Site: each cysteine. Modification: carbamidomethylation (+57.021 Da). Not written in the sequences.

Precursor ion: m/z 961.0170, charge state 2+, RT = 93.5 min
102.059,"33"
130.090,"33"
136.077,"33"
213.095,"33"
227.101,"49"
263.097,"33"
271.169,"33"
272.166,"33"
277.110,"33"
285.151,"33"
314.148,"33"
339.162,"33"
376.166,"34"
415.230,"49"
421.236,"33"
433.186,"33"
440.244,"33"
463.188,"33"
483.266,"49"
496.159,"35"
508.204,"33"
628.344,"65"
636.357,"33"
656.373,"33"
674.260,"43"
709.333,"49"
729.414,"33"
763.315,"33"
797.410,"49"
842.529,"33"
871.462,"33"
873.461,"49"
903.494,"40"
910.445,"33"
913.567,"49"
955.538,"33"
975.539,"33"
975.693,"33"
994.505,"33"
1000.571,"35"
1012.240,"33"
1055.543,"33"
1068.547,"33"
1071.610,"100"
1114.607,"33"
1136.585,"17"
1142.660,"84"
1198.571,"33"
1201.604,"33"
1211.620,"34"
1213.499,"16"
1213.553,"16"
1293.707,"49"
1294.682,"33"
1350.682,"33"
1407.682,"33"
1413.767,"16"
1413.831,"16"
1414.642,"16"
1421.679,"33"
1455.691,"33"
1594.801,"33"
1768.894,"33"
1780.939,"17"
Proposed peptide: YAICSALAASALPALVMAK 0.90
Elemental formula: C86H145N21O24S2; Monoisotopic mass: 1920.0213 Da; Precursor error: -1.0 ppm; Cleavages seen: 6 of 18; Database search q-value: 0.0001; Measured neutral mass: 1920.019 Da; Order not fixed by the main ion series: Y1-C4, S5-L7, L12-K19
Peaks accounted for:
102.059,"33" ?
130.090,"33" ?
136.077,"33" immonium Y
213.095,"33" ?
227.101,"49" ?
263.097,"33" ?
271.169,"33" ?
272.166,"33" ?
277.110,"33" ?
285.151,"33" ?
314.148,"33" ?
339.162,"33" ?
376.166,"34" ?
415.230,"49" ?
421.236,"33" ?
433.186,"33" ?
440.244,"33" ?
463.188,"33" ?
483.266,"49" ?
496.159,"35" ?
508.204,"33" ?
628.344,"65" ?
636.357,"33" ?
656.373,"33" ?
674.260,"43" ?
709.333,"49" ?
729.414,"33" ?
763.315,"33" ?
797.410,"49" ?
842.529,"33" y8
871.462,"33" ?
873.461,"49" ?
903.494,"40" ?
910.445,"33" ?
913.567,"49" y9
955.538,"33" ?
975.539,"33" ?
975.693,"33" ?
994.505,"33" ?
1000.571,"35" y10
1012.240,"33" ?
1055.543,"33" ?
1068.547,"33" ?
1071.610,"100" y11
1114.607,"33" ?
1136.585,"17" ?
1142.660,"84" y12
1198.571,"33" ?
1201.604,"33" ?
1211.620,"34" ?
1213.499,"16" ?
1213.553,"16" ?
1293.707,"49" ?
1294.682,"33" ?
1350.682,"33" ?
1407.682,"33" ?
1413.767,"16" ?
1413.831,"16" y15
1414.642,"16" ?
1421.679,"33" ?
1455.691,"33" ?
1594.801,"33" ?
1768.894,"33" ?
1780.939,"17" ?

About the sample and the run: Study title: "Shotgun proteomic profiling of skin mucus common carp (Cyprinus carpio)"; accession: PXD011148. Biological source: Cyprinus carpio. The sample: material: skin mucus; treatment: Ichthyophthirius multifiliis exposure by cohabitation; time: 9 days post-exposure; group: exposed 9 days. Digest: trypsin. The instrument in this experiment was TripleTOF 5600.